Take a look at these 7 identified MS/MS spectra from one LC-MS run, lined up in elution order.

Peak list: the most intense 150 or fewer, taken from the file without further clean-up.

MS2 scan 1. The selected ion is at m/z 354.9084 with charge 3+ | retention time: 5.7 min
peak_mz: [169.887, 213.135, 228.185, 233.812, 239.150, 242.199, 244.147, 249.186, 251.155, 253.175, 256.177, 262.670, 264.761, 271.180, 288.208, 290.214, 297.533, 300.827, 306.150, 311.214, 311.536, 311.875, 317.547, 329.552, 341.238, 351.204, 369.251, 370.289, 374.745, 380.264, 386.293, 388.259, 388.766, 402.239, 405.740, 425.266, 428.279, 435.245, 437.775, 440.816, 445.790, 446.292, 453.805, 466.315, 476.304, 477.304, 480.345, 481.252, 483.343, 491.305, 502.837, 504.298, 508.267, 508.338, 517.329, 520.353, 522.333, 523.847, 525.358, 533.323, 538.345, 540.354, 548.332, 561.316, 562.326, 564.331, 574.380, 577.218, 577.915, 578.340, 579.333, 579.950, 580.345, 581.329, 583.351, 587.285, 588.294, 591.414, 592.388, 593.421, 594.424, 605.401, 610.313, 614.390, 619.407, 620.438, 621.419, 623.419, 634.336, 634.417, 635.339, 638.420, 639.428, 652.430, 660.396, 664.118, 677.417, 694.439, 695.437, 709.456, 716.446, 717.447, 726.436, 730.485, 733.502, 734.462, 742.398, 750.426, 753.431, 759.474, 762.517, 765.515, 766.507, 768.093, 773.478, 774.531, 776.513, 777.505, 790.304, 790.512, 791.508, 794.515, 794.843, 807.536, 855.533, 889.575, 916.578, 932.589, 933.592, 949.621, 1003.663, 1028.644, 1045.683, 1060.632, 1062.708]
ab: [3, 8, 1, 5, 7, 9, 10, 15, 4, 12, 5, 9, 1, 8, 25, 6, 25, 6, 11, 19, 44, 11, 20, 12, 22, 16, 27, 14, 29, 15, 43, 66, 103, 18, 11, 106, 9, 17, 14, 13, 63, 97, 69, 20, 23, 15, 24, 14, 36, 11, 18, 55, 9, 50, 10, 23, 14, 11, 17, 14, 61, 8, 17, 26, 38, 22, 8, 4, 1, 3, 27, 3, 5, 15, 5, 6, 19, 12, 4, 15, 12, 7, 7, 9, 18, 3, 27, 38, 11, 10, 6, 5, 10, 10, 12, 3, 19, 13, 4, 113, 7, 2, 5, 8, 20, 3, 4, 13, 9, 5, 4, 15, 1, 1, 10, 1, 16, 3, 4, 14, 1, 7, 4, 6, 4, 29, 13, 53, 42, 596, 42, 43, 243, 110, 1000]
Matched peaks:
1062.71,prec
425.27,y_3
453.81,y_7²⁺
388.26,b_6²⁺
538.35,y_4
508.34,b_4-NH3
889.58,y_7-NH3
369.25,b_3
621.42,b_5-NH3
288.21,y_2
466.32,b_7²⁺
677.42,y_5-NH3
311.21,b_5-NH3²⁺
525.36,b_4
790.51,y_6-NH3
694.44,y_5
213.14,y_3²⁺
271.18,y_2-NH3
239.15,b_2-NH3
807.54,y_6
256.18,b_2
695.44,y_5 iso1
620.44,b_5-H2O
228.19,a_2
791.51,y_6-NH3 iso1
Likeliest peptide: RVLRIHRI
Est. probability: 0.90
Formula: C47H87N19O9 | Stretches of unproven order: none

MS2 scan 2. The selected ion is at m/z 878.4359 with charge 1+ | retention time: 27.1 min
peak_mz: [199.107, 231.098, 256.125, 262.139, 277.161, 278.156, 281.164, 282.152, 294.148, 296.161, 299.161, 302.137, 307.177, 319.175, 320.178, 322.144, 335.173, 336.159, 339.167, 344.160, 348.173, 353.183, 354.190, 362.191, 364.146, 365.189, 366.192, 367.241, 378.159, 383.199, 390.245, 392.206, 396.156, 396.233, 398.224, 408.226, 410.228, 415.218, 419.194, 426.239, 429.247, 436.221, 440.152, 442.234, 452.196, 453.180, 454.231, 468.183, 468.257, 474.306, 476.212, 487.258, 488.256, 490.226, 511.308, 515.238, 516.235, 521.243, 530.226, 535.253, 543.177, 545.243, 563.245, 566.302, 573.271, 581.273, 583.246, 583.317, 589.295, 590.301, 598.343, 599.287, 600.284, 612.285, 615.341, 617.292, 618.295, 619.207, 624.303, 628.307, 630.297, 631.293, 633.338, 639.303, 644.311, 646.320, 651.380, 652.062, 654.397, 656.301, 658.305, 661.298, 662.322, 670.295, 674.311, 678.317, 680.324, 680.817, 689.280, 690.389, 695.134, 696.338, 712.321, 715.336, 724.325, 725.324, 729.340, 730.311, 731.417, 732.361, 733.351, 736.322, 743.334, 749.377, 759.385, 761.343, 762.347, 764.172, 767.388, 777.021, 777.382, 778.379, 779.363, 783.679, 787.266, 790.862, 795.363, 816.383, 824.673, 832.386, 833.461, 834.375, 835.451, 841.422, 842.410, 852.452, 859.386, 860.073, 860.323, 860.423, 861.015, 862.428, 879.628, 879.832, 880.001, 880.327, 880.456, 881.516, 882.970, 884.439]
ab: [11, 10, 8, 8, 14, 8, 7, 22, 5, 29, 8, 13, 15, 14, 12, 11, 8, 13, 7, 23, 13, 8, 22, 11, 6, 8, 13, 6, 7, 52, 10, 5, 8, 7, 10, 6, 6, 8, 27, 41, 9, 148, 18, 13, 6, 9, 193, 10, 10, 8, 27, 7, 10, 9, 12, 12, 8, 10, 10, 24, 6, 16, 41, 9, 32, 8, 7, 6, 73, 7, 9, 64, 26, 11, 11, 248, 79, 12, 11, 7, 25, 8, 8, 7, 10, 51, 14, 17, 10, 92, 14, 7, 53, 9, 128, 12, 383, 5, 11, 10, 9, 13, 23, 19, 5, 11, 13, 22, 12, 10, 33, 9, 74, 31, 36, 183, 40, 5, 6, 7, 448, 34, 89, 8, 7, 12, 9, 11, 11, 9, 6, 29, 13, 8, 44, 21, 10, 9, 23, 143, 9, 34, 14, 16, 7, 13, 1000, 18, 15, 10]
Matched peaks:
777.38,y_8
680.32,y_7
617.29,b_6
454.23,b_5
761.34,b_8
436.22,b_5-H2O
860.42,prec-H2O
674.31,b_7
656.30,b_7-H2O
618.30,b_6 iso1
743.33,b_8-H2O
589.30,a_6
599.29,b_6-H2O
662.32,y_7-H2O
383.20,b_4
646.32,a_7
563.25,int. PSAYGS
426.24,a_5
762.35,b_8 iso1
778.38,y_8 iso1
733.35,a_8
573.27,int. PPSAYG
296.16,b_3
476.21,int. PSAYG
419.19,int. PSAY
600.28,b_6-H2O iso1
199.11,b_2
322.14,int. SAY
256.13,int. PSA
365.19,b_4-H2O
262.14,y_3
353.18,int. PPSA
590.30,a_6 iso1
Likeliest peptide: TPPSAYGSV
Est. probability: 0.99
Formula: C39H59N9O14 | Stretches of unproven order: none

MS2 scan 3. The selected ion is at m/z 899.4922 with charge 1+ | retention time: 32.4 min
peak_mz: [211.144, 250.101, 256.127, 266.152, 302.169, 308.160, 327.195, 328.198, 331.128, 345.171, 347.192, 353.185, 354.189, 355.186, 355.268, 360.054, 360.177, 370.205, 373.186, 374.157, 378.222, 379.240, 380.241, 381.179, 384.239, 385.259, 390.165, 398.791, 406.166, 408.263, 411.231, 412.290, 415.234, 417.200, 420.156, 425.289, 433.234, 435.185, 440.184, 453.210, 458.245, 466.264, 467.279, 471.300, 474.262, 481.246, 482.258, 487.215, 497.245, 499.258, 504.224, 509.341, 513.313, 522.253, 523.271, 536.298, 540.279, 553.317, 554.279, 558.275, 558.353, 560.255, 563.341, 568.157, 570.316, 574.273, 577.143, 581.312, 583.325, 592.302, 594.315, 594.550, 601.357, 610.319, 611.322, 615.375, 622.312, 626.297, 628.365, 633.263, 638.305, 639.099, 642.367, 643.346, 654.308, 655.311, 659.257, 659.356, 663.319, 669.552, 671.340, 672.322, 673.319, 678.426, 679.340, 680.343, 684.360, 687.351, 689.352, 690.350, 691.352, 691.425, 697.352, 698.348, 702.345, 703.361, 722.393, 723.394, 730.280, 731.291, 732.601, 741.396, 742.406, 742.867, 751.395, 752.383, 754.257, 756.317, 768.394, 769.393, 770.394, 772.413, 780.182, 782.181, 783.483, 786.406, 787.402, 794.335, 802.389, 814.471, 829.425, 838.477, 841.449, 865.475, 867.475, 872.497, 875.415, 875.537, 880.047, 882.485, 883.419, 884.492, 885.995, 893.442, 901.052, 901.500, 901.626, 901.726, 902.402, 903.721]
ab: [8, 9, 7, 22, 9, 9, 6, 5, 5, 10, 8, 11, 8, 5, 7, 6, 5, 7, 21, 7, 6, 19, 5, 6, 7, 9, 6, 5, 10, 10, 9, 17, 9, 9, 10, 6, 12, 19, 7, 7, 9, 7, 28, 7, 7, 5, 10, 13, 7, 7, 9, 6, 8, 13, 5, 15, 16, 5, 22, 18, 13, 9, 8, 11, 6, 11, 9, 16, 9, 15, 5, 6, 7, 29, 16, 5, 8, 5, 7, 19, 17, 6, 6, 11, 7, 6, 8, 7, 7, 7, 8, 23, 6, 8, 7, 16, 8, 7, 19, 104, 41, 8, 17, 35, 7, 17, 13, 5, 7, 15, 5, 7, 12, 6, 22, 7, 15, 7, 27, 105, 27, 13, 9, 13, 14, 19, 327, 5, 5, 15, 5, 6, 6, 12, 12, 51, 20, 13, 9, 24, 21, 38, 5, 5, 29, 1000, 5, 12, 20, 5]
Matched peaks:
610.32,b_7
768.39,b_9
882.49,prec-NH3
379.24,b_4
786.41,y_9
689.35,y_8
697.35,b_8
611.32,b_7 iso1
592.30,y_7
574.27,y_7-H2O
347.19,y_4
211.14,b_2
671.34,y_8-H2O
679.34,b_8-H2O
466.26,b_5
380.24,b_4 iso1
553.32,b_6
Likeliest peptide: LPPASSGSAL
Est. probability: 0.90
Formula: C39H66N10O14 | Stretches of unproven order: none

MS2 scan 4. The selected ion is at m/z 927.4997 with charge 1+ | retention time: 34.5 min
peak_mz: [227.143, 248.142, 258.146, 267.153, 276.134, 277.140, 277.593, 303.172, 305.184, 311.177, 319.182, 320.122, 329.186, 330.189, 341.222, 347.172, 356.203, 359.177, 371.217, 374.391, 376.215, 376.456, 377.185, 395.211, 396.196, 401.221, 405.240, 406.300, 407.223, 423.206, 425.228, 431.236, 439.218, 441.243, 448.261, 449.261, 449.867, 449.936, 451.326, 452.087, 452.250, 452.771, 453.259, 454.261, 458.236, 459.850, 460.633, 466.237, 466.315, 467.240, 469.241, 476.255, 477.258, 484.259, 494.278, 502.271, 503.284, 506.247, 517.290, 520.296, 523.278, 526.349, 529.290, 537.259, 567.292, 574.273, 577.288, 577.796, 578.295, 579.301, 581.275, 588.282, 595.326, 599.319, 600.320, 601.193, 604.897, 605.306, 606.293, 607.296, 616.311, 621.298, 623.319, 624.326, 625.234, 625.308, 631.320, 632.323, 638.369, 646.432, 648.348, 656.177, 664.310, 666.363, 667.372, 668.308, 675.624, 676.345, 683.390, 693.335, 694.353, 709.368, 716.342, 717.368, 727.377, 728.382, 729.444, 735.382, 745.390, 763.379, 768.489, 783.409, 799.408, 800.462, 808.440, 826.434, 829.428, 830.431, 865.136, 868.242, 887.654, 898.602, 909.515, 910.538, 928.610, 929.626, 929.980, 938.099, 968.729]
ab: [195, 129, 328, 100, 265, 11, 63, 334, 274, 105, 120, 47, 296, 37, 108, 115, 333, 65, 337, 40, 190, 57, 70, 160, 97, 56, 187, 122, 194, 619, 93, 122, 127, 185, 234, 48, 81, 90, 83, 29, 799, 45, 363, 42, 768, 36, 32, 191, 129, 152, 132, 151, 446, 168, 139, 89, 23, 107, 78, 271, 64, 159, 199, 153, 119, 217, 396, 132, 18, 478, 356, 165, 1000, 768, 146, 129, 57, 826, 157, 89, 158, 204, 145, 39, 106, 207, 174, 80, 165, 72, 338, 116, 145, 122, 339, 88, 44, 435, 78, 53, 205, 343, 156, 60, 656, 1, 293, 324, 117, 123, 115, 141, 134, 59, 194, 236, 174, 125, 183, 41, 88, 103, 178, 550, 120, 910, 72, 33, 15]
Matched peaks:
595.33,a_6
605.31,b_6-H2O
452.25,y_4
458.24,b_5-H2O
599.32,y_5
727.38,y_7
423.21,int. GAFF
676.35,b_7-H2O
453.26,y_4 iso1
709.37,y_7-H2O
258.15,b_3
329.19,b_4
305.18,y_3
276.13,int. GAF
826.43,y_8
448.26,a_5
694.35,b_7
808.44,y_8-H2O
476.26,b_5
600.32,y_5 iso1
623.32,b_6
763.38,b_8-H2O
666.36,a_7
311.18,b_4-H2O
449.26,a_5 iso1
454.26,y_4 iso2
624.33,b_6 iso1
330.19,b_4 iso1
277.14,int. GAF iso1
728.38,y_7 iso1
Likeliest peptide: TVGAFFASK
Est. probability: 0.99
Formula: C44H66N10O12 | Stretches of unproven order: S8-K9

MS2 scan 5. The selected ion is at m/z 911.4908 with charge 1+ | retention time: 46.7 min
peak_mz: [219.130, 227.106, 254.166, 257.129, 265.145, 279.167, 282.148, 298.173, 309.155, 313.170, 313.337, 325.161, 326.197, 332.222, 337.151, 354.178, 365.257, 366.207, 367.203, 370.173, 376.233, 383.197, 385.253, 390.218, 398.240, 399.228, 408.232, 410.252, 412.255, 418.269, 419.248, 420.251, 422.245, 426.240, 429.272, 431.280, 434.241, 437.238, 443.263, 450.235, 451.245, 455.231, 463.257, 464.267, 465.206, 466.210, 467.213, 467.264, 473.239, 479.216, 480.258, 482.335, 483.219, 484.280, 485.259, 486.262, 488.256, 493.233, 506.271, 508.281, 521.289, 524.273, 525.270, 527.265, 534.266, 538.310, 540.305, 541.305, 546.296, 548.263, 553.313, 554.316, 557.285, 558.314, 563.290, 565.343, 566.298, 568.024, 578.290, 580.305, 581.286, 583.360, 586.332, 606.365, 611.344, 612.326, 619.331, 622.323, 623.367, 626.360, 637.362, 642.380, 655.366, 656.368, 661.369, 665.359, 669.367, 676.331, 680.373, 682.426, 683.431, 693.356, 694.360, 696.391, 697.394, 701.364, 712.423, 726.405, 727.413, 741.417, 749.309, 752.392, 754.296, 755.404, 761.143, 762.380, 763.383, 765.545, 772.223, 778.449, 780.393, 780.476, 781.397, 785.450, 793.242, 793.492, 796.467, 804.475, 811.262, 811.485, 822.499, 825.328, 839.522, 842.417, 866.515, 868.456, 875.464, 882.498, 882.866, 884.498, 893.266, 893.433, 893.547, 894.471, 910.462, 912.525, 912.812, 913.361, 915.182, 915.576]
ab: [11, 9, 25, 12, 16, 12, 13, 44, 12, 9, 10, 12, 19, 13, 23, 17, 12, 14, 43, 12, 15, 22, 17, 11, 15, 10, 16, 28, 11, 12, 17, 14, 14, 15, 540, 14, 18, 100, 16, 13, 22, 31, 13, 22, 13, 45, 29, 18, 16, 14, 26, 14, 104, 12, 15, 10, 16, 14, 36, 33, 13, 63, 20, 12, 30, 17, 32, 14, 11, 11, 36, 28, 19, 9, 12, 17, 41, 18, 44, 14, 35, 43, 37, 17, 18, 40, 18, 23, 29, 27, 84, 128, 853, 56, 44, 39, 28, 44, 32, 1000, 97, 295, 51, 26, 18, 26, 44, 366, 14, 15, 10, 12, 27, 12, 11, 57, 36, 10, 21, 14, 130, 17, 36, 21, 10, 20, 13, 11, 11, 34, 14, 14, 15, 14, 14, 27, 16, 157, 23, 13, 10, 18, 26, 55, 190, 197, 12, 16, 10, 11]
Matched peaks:
655.37,y_6
429.27,y_4
726.41,y_7
693.36,b_7
780.39,b_8
483.22,b_5
437.24,int. PEPL
637.36,y_6-H2O
524.27,int. PEPLS
762.38,b_8-H2O
656.37,y_6 iso1
894.47,prec-NH3
694.36,b_7 iso1
676.33,b_7-NH3
298.17,int. PLS
665.36,a_7
781.40,b_8 iso1
763.38,b_8-H2O iso1
540.31,y_5-H2O
455.23,a_5
337.15,b_4-NH3
525.27,int. PEPLS iso1
354.18,b_4
727.41,y_7 iso1
541.31,y_5-H2O iso1
332.22,y_3
465.21,b_5-H2O
752.39,a_8
257.13,b_3
219.13,y_2
558.31,y_5
227.11,int. PE
Likeliest peptide: GQAPEPLSL
Est. probability: 0.95
Formula: C40H66N10O14 | Stretches of unproven order: G1-Q2

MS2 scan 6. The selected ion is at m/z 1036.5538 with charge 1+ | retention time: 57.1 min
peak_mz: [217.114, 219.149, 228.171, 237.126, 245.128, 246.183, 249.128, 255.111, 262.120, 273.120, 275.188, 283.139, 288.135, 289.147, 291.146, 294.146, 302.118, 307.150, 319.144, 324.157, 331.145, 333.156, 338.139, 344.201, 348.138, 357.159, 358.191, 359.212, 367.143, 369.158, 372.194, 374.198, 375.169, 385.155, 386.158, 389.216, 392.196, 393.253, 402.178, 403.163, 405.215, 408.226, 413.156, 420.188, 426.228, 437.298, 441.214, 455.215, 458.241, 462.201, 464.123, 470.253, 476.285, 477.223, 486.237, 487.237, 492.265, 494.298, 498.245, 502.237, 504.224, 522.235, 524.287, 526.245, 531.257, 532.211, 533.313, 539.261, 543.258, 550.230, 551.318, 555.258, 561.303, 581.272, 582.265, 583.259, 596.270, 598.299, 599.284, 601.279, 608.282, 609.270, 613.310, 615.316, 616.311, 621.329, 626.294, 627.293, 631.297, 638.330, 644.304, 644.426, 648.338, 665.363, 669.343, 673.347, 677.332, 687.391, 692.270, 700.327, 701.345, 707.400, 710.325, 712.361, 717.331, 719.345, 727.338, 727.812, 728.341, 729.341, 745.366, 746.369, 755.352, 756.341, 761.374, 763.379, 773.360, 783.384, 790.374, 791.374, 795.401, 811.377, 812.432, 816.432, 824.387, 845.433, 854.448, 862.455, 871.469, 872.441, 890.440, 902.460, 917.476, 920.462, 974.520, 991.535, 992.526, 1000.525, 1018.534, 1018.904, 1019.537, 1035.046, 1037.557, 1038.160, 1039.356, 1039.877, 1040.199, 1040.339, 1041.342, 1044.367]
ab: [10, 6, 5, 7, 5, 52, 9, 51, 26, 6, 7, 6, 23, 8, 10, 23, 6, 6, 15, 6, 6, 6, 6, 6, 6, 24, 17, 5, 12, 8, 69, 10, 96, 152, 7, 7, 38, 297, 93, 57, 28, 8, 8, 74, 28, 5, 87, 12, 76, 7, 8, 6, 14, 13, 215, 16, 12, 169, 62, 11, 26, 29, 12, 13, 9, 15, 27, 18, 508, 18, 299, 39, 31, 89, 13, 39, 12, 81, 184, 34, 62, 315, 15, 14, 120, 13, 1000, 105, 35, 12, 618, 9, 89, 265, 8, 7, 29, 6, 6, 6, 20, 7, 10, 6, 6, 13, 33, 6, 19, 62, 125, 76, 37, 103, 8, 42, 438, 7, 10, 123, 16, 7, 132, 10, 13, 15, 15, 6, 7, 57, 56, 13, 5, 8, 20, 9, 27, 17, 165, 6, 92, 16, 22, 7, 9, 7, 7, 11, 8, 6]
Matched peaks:
626.29,b_6-H2O
644.30,b_6
543.26,b_5
773.36,b_7-H2O
551.32,y_5
393.25,y_3
665.36,y_6
486.24,b_4
494.30,y_4
1018.53,prec-H2O
812.43,y_7
791.37,b_7
616.31,a_6
627.29,b_6-H2O iso1
1019.54,prec-H2O iso1
648.34,y_6-NH3
458.24,a_4
420.19,int. FNGT
372.19,b_3
872.44,b_8-H2O
890.44,b_8
246.18,y_2
255.11,int. NGT-H2O
763.38,a_7
405.22,int. GTFV
533.31,y_5-H2O
262.12,int. FN
795.40,y_7-NH3
487.24,b_4 iso1
319.14,int. FNG
476.29,y_4-H2O
249.13,int. TF
862.46,a_8
273.12,int. NGT
344.20,a_3
228.17,y_2-H2O
Likeliest peptide: (-17.03)-QIFNGTFVK
Est. probability: 0.99
Formula: C50H73N11O13 | Stretches of unproven order: Q1-I2

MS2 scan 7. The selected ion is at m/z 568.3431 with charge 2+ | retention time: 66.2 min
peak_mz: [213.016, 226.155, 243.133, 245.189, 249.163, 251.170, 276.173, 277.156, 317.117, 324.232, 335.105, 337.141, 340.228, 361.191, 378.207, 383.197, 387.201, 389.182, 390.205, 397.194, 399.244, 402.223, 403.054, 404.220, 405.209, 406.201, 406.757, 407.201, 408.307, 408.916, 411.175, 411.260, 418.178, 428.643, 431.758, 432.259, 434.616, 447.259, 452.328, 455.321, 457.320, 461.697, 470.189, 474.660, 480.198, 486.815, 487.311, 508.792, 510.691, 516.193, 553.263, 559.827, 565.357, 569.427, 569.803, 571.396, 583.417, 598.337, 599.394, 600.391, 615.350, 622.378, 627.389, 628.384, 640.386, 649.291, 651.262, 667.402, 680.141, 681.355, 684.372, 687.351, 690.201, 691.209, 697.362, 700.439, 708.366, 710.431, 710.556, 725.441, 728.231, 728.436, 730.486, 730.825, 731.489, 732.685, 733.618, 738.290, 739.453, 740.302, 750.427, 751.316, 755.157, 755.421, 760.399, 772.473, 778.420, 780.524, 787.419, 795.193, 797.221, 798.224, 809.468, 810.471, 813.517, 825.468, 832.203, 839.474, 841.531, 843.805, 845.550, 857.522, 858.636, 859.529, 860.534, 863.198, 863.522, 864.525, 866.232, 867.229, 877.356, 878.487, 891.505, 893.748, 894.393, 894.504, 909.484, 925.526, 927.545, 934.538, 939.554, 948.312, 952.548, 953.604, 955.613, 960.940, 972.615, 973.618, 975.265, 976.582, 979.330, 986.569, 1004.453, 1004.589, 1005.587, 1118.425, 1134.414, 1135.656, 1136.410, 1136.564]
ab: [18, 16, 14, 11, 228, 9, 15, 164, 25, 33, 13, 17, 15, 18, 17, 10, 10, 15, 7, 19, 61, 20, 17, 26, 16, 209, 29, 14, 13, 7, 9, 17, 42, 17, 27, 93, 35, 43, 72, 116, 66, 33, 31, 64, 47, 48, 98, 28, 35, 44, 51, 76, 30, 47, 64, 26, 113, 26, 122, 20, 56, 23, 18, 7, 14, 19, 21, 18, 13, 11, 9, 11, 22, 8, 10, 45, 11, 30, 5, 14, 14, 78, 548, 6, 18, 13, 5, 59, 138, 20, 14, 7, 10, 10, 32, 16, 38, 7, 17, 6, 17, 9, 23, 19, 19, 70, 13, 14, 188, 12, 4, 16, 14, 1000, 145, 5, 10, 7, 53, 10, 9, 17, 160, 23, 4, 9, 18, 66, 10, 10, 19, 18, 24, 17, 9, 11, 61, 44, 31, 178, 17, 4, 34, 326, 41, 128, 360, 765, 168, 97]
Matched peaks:
859.53,y_7
730.49,y_6
1004.59,b_8
249.16,a_2
406.20,b_3
841.53,y_7-H2O
976.58,a_8
277.16,b_2
891.51,b_7
860.53,y_7 iso1
455.32,y_4
583.42,y_5
559.83,prec-NH3²⁺
452.33,int. KPLL
972.62,y_8
553.26,b_4
486.82,y_8²⁺
973.62,y_8 iso1
1005.59,b_8 iso1
778.42,b_6
324.23,int. PLL
760.40,b_6-H2O
731.49,y_6 iso1
378.21,a_3
405.21,int. EFK
226.16,int. KP
276.17,int. FK
750.43,a_6
407.20,b_3 iso1
243.13,int. LE
245.19,y_2
681.36,b_5
387.20,int. EFK-H2O
955.61,y_8-NH3
390.21,int. LEF
986.57,b_8-H2O
Likeliest peptide: YLEFKPLLL
Est. probability: 0.99
Formula: C58H90N10O13 | Stretches of unproven order: none

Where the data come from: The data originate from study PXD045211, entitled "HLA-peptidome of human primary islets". The sample comes from Homo sapiens. Conditions of this sample: material: pancreatic islets; clinical group: non-diabetic donor; treatment: none (untreated); extract: HLA class I-bound peptides (W6/32 immunoprecipitation). Keep in mind that nobody digested this sample with a protease before measuring it. The instrument in this experiment was timsTOF SCP.